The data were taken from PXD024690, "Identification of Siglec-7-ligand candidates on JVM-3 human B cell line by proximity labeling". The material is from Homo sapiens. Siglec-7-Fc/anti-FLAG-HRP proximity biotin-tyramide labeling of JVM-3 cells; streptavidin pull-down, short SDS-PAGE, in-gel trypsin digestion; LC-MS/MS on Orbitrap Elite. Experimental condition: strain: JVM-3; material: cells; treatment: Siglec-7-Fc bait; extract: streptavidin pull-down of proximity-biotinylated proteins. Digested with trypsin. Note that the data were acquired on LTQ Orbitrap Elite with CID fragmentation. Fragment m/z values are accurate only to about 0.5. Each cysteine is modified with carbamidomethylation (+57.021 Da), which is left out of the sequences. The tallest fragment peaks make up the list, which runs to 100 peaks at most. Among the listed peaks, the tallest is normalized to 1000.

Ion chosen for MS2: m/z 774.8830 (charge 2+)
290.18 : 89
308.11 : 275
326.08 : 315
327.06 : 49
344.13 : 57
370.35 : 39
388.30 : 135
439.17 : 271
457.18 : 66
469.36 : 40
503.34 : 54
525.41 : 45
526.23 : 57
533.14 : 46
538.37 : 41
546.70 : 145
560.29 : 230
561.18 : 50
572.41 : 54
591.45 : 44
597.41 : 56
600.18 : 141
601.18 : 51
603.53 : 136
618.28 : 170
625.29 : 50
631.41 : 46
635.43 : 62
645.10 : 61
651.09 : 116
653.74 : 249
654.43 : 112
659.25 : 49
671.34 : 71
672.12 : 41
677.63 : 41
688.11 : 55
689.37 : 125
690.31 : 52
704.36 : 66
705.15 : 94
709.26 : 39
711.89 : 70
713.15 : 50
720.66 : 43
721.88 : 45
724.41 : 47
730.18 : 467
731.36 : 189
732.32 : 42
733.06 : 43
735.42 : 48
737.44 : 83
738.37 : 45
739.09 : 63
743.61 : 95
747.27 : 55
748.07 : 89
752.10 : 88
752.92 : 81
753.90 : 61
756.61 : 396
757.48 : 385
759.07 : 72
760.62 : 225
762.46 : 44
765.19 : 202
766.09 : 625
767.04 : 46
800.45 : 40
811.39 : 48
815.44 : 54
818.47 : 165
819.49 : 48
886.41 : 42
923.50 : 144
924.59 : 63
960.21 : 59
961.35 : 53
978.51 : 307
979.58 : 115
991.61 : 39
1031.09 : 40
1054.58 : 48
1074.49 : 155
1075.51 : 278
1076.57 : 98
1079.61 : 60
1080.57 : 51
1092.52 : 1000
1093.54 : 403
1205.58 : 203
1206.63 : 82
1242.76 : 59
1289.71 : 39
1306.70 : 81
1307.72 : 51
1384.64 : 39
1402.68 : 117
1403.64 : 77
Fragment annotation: y3 +KLK = 388.30, y4 +D = 503.34, y5 +G = 560.29, y6 +E = 689.37, y7 +E = 818.47, y8 +C = 978.51, y9 +N = 1092.52, y9++ = 546.70, y10 +I = 1205.58, y10++ = 603.53, y11 +T = 1306.70, y11++ = 653.74, y12++ +T = 704.36, b3 +(+27.99)-LTT = 344.13, b6 +INC = 731.36, b12 = 1402.68, y3-H2O = 370.35, y6-H2O = 671.34, y7-H2O = 800.45, y9-H2O = 1074.49, y9-NH3 = 1075.51, b3-H2O = 326.08, b4-H2O = 439.17, b12-H2O = 1384.64, precursor-H2O++ = 766.09, y5 isotope = 561.18, y6 isotope = 690.31, b6 isotope = 732.32, y7 isotope = 819.49, y8 isotope = 979.58, y9-NH3 isotope = 1076.57, y9 isotope = 1093.54, y10 isotope = 1206.63, y11 isotope = 1307.72, b12 isotope = 1403.64
First choice: (+27.99)-LTTINCEEGDKLK, probability 90%
Precursor error: +0.9 ppm | Share of listed intensity explained: 52% | Backbone bonds with an ion: 11 of 12 | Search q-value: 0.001 | Protein match: Gamma-interferon-inducible protein 16 (IFI16, Q16666) | Species: Homo sapiens | Observed mass: 1547.751 Da | Stretches of unproven order: K11-L12